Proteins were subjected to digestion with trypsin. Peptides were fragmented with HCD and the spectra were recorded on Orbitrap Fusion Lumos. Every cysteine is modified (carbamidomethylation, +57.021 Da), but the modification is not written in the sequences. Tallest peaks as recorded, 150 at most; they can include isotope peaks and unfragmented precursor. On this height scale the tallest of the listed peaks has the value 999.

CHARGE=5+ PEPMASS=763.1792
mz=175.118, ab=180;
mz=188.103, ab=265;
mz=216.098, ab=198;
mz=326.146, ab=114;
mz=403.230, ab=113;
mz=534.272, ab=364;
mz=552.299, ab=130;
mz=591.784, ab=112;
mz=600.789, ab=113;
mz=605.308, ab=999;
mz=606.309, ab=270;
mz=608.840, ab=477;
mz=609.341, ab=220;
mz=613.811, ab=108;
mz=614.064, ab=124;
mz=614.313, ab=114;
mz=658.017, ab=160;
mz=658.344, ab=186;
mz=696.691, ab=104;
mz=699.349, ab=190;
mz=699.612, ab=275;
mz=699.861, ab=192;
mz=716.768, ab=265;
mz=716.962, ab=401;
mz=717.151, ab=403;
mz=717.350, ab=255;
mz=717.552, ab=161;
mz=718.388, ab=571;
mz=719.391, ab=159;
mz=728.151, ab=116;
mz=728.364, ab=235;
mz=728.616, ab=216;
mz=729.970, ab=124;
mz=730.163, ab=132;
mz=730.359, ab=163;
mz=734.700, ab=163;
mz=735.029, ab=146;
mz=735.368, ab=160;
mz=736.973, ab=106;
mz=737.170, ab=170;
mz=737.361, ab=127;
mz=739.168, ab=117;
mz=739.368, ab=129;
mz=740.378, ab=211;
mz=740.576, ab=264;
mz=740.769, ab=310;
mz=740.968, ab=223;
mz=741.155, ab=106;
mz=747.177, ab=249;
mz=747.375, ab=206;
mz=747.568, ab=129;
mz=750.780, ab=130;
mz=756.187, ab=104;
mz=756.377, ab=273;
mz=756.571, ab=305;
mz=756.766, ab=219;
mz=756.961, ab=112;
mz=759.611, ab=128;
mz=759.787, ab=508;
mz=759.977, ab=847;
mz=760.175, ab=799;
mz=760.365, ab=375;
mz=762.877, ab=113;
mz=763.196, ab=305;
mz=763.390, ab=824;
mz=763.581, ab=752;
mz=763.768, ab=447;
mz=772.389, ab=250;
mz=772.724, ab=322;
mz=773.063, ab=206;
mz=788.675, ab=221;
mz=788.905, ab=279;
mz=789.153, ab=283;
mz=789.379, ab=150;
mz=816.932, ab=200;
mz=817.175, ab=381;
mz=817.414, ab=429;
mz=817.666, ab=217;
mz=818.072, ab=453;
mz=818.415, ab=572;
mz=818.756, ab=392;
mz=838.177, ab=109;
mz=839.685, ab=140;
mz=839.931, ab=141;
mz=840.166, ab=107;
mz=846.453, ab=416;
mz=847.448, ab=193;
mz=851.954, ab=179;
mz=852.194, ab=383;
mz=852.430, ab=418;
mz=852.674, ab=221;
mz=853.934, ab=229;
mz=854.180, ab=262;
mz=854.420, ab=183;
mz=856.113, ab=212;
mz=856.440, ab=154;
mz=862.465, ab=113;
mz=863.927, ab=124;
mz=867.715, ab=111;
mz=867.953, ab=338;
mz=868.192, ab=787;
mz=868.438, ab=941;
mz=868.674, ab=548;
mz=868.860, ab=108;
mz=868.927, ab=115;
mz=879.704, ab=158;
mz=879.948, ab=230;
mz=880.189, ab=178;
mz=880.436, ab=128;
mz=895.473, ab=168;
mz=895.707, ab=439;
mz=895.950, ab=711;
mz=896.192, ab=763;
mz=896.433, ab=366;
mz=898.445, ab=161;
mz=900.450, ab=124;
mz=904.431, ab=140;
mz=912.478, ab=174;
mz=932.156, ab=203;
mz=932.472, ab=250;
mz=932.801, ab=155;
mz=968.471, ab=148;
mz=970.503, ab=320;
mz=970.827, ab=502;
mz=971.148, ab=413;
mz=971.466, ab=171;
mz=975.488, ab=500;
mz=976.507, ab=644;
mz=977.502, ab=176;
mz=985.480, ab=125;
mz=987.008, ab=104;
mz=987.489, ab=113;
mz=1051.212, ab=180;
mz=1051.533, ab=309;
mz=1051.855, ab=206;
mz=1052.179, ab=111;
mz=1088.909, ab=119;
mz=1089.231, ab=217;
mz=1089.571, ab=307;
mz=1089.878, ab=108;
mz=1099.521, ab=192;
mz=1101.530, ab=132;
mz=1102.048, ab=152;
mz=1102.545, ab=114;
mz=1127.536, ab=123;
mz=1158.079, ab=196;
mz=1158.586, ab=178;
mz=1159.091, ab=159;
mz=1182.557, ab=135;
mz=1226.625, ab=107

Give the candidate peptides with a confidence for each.
* NTQGM(ox)LK(gg)DTQLHLDDALRGQDDLKEQLAMVER, probability 98%

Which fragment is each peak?
m/z 605.308: y5
m/z 718.388: y6
m/z 759.787: precursor-17(5+)
m/z 975.488: y8
m/z 608.840: y10(2+)
m/z 818.072: y21(3+)
m/z 846.453: y7
m/z 534.272: y4
m/z 772.724: y20(3+) M+1
m/z 970.503: y25(3+)
m/z 606.309: y5 M+1
m/z 188.103: a2
m/z 772.389: y20(3+)
m/z 609.341: y10(2+) M+1
m/z 773.063: y20(3+) M+2
m/z 932.156: y24(3+)
m/z 216.098: b2
m/z 1158.079: y20(2+)
m/z 854.420: b14-18(2+)
m/z 1051.212: y26(3+)
m/z 175.118: y1
m/z 1158.586: y20(2+) M+1
m/z 734.700: y19(3+)
m/z 898.445: y23(3+)
m/z 735.368: y19(3+) M+2
m/z 658.017: y17(3+)
m/z 1159.091: y20(2+) M+2
m/z 719.391: y6 M+1
m/z 789.379: b20(3+)
m/z 735.029: y19(3+) M+1
m/z 1101.530: y19(2+)
m/z 552.299: y9(2+)
m/z 1088.909: y27(3+)
m/z 326.146: b3-18
m/z 403.230: y3
m/z 1226.625: y21(2+)

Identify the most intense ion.
The m/z 605.308 peak is y5, meaning the last 5 residues (AMVER), charge 1+.

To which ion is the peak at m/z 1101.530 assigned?
The ion y19(2+) gives the peak at m/z 1101.530; it corresponds to the last 19 residues (DDALRGQDDLKEQLAMVER), charge 2+.

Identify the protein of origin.
Myosin-4 (Myh4, Q5SX39), residues 1649 to 1680.